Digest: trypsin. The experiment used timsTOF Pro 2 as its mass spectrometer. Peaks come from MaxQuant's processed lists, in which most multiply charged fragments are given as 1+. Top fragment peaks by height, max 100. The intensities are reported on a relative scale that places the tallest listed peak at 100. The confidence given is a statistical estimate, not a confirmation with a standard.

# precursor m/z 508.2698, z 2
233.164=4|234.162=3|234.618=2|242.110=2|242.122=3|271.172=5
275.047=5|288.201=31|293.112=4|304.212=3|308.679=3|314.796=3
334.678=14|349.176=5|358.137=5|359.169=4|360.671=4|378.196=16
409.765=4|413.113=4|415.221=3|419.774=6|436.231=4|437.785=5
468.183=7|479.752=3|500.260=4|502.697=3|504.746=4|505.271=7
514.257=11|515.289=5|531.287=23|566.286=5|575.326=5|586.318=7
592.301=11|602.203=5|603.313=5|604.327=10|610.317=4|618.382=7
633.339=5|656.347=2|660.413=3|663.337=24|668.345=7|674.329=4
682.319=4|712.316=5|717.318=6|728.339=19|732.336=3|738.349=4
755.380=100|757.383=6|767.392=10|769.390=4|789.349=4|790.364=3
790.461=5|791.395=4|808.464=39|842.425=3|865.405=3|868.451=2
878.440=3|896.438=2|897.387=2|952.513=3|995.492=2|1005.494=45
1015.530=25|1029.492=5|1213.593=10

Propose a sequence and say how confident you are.
FISHQDIR
Est. probability: 95%
Alternative assignments: none close

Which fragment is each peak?
233.164 → a2
271.172 → y2-NH3
288.201 → y2
334.678 → y5(2+)
378.196 → y6(2+)
468.183 → int. SHQD
514.257 → y4-NH3
531.287 → y4
668.345 → y5
728.339 → b6
738.349 → y6-NH3
755.380 → y6
868.451 → y7
1015.530 → precursor

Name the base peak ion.
The ion at m/z 755.380 is y6, corresponding to the last 6 residues (SHQDIR), charge 1+.

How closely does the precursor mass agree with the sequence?
The deviation from the calculated m/z of 508.2696 is +0.4 ppm.